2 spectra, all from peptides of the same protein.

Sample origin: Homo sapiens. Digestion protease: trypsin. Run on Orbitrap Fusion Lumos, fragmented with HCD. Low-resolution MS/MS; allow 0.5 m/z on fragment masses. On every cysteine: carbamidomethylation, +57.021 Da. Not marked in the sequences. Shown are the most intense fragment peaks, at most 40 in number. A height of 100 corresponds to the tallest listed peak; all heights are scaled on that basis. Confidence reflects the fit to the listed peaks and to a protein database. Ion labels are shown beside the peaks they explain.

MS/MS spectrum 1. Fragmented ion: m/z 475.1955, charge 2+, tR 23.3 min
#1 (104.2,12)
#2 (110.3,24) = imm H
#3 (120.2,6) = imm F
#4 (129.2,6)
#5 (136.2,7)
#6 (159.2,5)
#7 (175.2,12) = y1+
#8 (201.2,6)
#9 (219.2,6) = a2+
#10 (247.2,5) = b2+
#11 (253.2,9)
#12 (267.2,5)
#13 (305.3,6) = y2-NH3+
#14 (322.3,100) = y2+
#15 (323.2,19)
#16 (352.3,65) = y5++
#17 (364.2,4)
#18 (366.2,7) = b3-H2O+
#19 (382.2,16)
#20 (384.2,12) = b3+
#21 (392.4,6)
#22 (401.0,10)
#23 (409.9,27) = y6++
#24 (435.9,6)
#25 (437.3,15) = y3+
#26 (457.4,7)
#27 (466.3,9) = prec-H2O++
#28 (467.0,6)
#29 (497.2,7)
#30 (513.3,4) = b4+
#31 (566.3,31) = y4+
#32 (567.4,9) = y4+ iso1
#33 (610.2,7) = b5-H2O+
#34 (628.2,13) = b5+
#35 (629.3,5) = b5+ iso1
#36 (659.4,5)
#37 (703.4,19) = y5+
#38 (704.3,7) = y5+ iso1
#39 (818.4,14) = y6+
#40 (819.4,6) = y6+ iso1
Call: MDHEDFR - high, 99%

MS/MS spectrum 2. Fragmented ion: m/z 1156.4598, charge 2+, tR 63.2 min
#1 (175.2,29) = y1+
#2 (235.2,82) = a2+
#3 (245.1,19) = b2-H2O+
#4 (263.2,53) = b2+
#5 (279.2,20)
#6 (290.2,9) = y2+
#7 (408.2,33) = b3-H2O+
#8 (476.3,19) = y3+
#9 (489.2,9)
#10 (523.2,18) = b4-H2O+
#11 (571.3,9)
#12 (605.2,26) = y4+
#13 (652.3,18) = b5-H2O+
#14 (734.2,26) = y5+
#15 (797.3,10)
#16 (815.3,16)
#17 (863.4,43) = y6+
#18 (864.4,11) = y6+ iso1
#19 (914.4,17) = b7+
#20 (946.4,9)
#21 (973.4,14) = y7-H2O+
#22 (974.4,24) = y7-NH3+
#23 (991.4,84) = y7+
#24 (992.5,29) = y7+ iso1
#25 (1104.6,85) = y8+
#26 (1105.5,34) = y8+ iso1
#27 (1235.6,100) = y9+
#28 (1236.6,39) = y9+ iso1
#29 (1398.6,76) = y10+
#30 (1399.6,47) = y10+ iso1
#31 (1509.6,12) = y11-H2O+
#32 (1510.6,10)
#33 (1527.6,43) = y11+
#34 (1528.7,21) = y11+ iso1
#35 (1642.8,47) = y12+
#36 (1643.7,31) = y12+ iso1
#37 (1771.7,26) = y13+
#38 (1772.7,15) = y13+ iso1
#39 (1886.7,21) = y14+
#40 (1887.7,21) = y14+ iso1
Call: YVYDEDEYMIQEEEWDR - fairly high, 90%

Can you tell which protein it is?
Alpha-actinin-2 (ACTN2, P35609).

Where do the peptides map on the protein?
YVYDEDEYMIQEEEWDR (12-28), MDHEDFR (773-779).

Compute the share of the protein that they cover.
Covered: 24 of 894 residues = 3%.